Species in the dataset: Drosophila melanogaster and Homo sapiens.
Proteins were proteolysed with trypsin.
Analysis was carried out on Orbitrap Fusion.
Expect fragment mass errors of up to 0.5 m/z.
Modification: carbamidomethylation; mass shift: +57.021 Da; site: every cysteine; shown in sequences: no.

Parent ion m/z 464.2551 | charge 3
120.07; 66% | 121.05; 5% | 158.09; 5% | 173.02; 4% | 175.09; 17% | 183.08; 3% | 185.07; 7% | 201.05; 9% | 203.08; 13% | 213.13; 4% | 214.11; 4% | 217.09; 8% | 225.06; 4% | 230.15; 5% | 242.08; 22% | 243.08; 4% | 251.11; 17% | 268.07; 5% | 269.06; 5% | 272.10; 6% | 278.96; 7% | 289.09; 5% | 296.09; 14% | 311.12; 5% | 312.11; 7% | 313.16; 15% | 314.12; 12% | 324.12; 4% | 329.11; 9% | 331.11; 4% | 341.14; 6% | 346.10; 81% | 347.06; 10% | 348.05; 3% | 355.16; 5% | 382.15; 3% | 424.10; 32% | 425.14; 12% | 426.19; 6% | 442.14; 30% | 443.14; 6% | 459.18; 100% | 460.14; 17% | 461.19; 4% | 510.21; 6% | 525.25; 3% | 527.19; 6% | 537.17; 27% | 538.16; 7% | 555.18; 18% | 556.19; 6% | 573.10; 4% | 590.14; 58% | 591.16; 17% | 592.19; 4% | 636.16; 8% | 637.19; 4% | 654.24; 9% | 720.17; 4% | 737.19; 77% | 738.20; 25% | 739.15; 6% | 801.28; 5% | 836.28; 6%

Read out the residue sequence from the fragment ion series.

The precursor sits at m/z 464.2551 with charge 3+, so the neutral mass is 1389.743 Da.

From the C-terminus, the y series, with water plus one proton (19.018) as its origin:
y1 175.09: +156.07 = R
y2 289.09: +114.00 = N
y3 346.10: +57.01 = G
y4 459.18: +113.08 = L/I
y5 590.14: +130.96 = M
y6 737.19: +147.05 = F
y7 836.28: +99.09 = V
Difference between MH+ and the last y ion: 554.47 = an unassigned stretch

b series, N-terminal residue first, counted from a proton (1.007):
b2 201.05: +200.04 = a gap consistent with A + E, or L/I + S, or T + V
b4 442.14: +241.09 = a gap consistent with K/Q + L/I
b5 555.18: +113.04 = L/I
b6 654.24: +99.06 = V
b7 801.28: +147.04 = F

Reading, N- to C-terminus: <200.04><241.09>LVFMLGNR (unresolved stretches are given as masses). Leu and Ile weigh the same, so both are written L.

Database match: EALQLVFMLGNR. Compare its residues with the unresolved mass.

The gap of 200.04 is EA, calculated 200.080.
The gap of 241.09 is LQ, calculated 241.143.
The peptide's calculated mass is 1389.744 Da.

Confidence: 99%
Fragment assignments:
m/z 120.07: F immonium
m/z 173.02: a2
m/z 175.09: y1
m/z 183.08: b2-18
m/z 201.05: b2
m/z 272.10: y2-17
m/z 289.09: y2
m/z 296.09: b3-18
m/z 329.11: y3-17
m/z 346.10: y3
m/z 424.10: b4-18
m/z 442.14: b4
m/z 443.14: b4 M+1
m/z 459.18: y4
m/z 460.14: y4 M+1
m/z 537.17: b5-18
m/z 555.18: b5
m/z 556.19: b5 M+1
m/z 590.14: y5
m/z 591.16: y5 M+1
m/z 654.24: b6
m/z 737.19: y6
m/z 738.20: y6 M+1
m/z 801.28: b7
m/z 836.28: y7